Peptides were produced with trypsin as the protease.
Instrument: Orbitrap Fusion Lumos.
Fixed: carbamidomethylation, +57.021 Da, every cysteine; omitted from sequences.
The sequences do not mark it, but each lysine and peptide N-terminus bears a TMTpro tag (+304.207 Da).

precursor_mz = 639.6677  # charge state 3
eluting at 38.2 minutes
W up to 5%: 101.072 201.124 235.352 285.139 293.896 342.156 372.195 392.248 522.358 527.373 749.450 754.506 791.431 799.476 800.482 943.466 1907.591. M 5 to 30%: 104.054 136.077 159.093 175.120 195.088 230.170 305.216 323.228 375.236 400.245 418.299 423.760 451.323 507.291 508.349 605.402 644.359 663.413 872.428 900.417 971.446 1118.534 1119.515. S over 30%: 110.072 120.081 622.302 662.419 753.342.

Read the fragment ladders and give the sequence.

The precursor has m/z 639.6677 and charge 3+, which gives a neutral mass of 1915.981 Da.

y-ion ladder, read starting at the C-terminus, from H2O plus a proton (19.018):
y1 451.323: +432.305 = K(+304.21)
y2 508.349: +57.026 = G
y3 605.402: +97.053 = P
y4 662.419: +57.017 = G
y5 799.476: +137.057 = H
Subtracting the last y ion from MH+: 1117.51 = a stretch of undetermined residues

b ions in order from the N-terminus, measured from a proton (1.007):
b1 392.248: +391.241 = S with the terminal +304.21
b3 622.302: +230.054 = a gap consistent with D + D
b4 753.342: +131.040 = M
b5 900.417: +147.075 = F
b6 971.446: +71.029 = A
b7 1118.534: +147.088 = F

Sequence with mass gaps: S{230.054}MFAFHGPGK.

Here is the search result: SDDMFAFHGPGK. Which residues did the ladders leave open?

- DD: calculated 230.054, observed 230.054
Calculated mass 1915.975 Da; observed 1915.981 Da.

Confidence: very strong, 99%
Assigned peaks:
110.072  immonium H
120.081  immonium F
753.342  b4
662.419  y4
622.302  b3
971.446  b6
900.417  b5
605.402  y3
451.323  y1
305.216  cleaved tag
195.088  int HG
1118.534  b7
400.245  y5++
104.054  immonium M
508.349  y2
285.139  int FH
799.476  y5
392.248  b1
342.156  int FHG